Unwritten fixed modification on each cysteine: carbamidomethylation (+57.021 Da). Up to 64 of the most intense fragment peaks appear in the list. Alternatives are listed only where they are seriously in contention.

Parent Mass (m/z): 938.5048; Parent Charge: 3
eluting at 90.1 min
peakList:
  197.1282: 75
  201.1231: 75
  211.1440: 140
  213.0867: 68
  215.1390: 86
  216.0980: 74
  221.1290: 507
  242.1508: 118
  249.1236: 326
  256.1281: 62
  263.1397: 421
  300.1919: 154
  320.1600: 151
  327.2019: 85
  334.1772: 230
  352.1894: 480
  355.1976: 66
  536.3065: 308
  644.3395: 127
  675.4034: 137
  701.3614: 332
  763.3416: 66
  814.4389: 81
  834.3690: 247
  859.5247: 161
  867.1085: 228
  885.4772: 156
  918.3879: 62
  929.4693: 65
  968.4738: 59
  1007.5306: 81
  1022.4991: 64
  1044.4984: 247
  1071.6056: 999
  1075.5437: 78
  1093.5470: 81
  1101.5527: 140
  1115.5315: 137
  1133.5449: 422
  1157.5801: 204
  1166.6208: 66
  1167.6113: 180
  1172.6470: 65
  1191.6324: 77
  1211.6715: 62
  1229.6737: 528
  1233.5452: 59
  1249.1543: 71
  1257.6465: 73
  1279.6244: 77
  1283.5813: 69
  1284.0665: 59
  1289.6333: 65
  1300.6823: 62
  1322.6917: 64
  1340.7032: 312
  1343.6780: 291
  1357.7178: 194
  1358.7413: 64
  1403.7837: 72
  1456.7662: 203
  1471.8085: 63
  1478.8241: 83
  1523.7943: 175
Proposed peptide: SVIPMHYGTFPLLQGTPDALTGELKK
How sure: highly likely
Chemical formula: C129H205N31O37S; Precursor mass error: +3.3 ppm; Bonds covered: 9 of 25; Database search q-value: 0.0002; Source protein: UPF0173 metal-dependent hydrolase MXAN_1394 (MXAN_1394, Q1DCH2); Species: Myxococcus xanthus; Order taken from the database: S1-I3, P4-F10, P11-L12, P17-D18, A19-L20, T21-K26
Assigned peaks: internal GTP 256.1281, b3 300.1919, y10^2+ 536.3065, y6 675.4034, y8 859.5247, b9-H2O 968.4738, y10 1071.6056, b10-H2O 1115.5315, b10 1133.5449, y11 1172.6470, y12-H2O 1211.6715, y12 1229.6737, y23-NH3^2+ 1249.1543, y23^2+ 1257.6465, y13-NH3 1340.7032, b12 1343.6780, b13 1456.7662
Apparently also in the isolation window: TFAFADGLSHGEYEGMSEALGPDWVK (3+), giving b2 249.1236, b3 320.1600, y5 644.3395, y6 701.3614, y8 885.4772, y10 1101.5527, b12 1233.5452

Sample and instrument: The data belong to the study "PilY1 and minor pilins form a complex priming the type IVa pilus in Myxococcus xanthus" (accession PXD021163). The sample was prepared from Myxococcus xanthus DK 1622. The sample: strain: DK1622 derivative. For digestion, trypsin was used. Spectra from Q Exactive.